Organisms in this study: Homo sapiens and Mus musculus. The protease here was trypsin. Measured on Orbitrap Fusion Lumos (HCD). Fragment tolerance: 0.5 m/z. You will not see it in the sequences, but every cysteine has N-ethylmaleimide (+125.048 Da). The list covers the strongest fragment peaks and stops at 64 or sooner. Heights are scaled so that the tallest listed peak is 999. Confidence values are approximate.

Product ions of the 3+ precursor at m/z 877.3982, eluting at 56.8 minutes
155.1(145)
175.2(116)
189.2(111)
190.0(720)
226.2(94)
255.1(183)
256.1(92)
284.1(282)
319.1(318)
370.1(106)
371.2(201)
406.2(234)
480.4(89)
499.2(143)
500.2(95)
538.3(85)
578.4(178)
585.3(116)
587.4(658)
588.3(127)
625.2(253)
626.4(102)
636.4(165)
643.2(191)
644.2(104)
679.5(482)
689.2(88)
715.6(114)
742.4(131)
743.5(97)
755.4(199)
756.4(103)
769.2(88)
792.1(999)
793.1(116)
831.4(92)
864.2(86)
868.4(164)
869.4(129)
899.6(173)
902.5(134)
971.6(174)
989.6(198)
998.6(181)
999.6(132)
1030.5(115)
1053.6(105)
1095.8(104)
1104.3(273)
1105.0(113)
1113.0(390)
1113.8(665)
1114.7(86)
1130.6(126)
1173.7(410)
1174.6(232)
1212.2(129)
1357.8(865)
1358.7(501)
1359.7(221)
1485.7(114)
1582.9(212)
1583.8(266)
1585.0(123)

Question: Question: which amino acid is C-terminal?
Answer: Arginine, R.

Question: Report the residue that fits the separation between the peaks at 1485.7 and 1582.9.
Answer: For a gap of 97.2, the match is proline (P), with residue mass 97.1.

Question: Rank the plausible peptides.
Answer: [+42.0106]-M[+15.9949]ESPGESGAGSPGAPSPSSFTTGHLAR, almost certain

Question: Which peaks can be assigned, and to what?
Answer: 175.2 (y(1)), 190.0 (b(1)), 319.1 (b(2)), 406.2 (b(3)), 587.4 (y(11)++), 636.4 (y(6)-H2O), 679.5 (y(13)++), 689.2 (b(6)), 742.4 (y(24)+++), 755.4 (y(7)), 756.4 (y(7) M+1), 792.1 (y(16)++), 864.2 (y(18)++), 899.6 (y(19)++), 902.5 (y(8)), 971.6 (y(21)++), 989.6 (y(9)), 1030.5 (b(11)-H2O or b(22)-H2O++), 1104.3 (y(24)-H2O++), 1113.0 (y(24)++), 1173.7 (y(11)), 1174.6 (y(11) M+1), 1212.2 (y(26)-H2O++), 1357.8 (y(13)), 1358.7 (y(13) M+1), 1485.7 (y(15)), 1582.9 (y(16))

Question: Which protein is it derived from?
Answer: Ras and Rab interactor 1 (RIN1, Q13671, Homo sapiens), residues 1 to 27.

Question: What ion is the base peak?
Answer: That peak, m/z 792.1, is y(16)++: the last 16 residues (PGAPSPSSFTTGHLAR), charge 2+.

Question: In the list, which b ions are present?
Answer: b1, b2, b3 and b6.

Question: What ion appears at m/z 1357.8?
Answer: The peak at m/z 1357.8 belongs to y(13), i.e. the last 13 residues (PSPSSFTTGHLAR), charge 1+.